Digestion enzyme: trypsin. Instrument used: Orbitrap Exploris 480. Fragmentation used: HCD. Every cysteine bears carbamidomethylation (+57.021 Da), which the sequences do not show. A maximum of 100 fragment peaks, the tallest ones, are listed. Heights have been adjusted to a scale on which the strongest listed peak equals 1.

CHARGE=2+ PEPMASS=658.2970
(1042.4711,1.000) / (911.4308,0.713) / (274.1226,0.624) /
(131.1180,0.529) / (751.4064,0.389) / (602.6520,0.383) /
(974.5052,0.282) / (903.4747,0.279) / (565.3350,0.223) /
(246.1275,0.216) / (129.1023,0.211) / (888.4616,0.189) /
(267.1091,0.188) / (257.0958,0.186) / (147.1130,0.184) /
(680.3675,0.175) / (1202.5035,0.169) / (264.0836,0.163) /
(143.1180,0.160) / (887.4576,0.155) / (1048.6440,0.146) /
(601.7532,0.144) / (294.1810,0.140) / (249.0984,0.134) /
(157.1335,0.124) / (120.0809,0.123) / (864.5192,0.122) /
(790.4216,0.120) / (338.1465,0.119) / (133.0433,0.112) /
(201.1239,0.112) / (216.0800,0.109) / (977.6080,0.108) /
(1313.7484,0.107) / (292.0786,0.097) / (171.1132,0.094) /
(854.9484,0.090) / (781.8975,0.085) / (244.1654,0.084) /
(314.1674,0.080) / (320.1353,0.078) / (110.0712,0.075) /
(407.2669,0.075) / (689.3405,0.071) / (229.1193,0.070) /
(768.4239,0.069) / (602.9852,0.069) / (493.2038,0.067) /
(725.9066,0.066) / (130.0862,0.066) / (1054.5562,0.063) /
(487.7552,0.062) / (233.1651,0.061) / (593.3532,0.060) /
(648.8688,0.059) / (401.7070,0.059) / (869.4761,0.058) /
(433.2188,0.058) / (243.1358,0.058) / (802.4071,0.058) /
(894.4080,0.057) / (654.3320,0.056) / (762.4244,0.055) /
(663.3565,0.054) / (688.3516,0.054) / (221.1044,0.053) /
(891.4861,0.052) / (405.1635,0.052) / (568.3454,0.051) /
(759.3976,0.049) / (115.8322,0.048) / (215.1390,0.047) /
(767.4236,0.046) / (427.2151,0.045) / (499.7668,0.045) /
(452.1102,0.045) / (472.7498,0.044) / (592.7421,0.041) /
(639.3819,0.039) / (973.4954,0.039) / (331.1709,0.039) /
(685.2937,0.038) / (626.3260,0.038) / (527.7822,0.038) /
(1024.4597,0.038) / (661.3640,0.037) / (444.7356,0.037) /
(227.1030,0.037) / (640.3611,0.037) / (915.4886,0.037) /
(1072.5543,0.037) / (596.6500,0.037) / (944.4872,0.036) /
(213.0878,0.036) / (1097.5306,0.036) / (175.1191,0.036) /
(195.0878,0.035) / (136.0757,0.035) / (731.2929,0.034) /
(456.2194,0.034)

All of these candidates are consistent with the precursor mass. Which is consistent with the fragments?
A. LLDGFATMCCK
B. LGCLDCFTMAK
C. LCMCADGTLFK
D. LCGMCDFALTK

Answer C: LCMCADGTLFK. Totals of matched b and y ions: 3 for A, 4 for B, 13 for C and 5 for D.

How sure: 0.99
Fragment ions: 120.0809 (imm. F) | 129.1023 (y1-H2O) | 130.0862 (y1-NH3) | 133.0433 (imm. C(cam)) | 147.1130 (y1) | 246.1275 (a2) | 274.1226 (b2) | 294.1810 (y2) | 405.1635 (b3) | 407.2669 (y3) | 452.1102 (internal CMC) | 456.2194 (y8²⁺) | 565.3350 (y5) | 601.7532 (y10²⁺) | 680.3675 (y6) | 751.4064 (y7) | 894.4080 (y8-NH3) | 911.4308 (y8) | 1024.4597 (y9-H2O) | 1042.4711 (y9) | 1202.5035 (y10)
Probable co-eluting peptide: EHALLAYTLGVK/2 at m/z 657.88, with 267.1091 (b2) | 338.1465 (b3) | 864.5192 (y8) | 977.6080 (y9) | 1048.6440 (y10)